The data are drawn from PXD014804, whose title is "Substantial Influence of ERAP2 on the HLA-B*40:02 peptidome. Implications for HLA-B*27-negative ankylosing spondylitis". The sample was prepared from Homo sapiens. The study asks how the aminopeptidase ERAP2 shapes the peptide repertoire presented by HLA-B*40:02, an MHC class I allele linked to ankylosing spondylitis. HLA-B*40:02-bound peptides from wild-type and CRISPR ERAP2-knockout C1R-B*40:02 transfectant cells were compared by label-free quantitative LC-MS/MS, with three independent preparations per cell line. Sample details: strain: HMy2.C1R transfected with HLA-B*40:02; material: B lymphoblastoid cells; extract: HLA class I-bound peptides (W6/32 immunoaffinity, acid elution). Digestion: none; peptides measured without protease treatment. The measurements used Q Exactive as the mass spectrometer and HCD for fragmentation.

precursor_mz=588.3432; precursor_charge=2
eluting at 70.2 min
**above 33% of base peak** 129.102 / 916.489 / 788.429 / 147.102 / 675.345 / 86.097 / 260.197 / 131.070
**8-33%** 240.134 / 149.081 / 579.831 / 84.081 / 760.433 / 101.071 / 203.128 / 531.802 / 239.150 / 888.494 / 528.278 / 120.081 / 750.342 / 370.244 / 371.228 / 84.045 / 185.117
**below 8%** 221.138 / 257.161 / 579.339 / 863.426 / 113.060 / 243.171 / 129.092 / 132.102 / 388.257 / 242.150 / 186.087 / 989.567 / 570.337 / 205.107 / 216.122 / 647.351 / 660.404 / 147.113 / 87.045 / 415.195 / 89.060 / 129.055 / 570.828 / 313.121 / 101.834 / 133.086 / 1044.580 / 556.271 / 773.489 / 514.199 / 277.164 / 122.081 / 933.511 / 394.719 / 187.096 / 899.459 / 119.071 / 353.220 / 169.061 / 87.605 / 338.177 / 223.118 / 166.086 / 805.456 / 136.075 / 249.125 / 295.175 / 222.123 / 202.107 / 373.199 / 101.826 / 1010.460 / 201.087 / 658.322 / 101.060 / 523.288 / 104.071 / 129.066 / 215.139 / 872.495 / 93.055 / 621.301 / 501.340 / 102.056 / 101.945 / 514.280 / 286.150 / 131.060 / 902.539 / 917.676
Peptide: REELFIQKL
Chance of being right: 0.99
Modifications: none | Elemental formula: C54H90N14O15 | Theoretical neutral mass: 1174.6710 Da | Error: +0.7 ppm | Bonds covered: 7 of 8 | Protein match: Serine/threonine-protein phosphatase 2A 56 kDa regulatory subunit delta isoform (PPP2R5D, Q14738) | Protein positions: 114-122 | Order taken from the database: R1-E2
Peaks accounted for: 84.045 (imm. E-18) | 84.081 (imm. K-17) | 86.097 (imm. L/I) | 101.071 (imm. Q) | 102.056 (imm. E) | 120.081 (imm. F) | 132.102 (y1) | 242.150 (int(IQ)) | 243.171 (y2-17) | 257.161 (int(QK)) | 260.197 (y2) | 286.150 (b2) | 338.177 (b5^2) | 370.244 (y3-18) | 371.228 (y3-17) | 388.257 (y3) | 394.719 (b6^2) | 415.195 (b3) | 501.340 (y4) | 514.280 (b8-17^2) | 528.278 (b4) | 579.339 (p-18^2) | 579.831 (p-17^2) | 647.351 (a5) | 658.322 (b5-17) | 675.345 (b5) | 760.433 (a6) | 788.429 (b6) | 888.494 (a7) | 899.459 (b7-17) | 916.489 (b7) | 1044.580 (b8)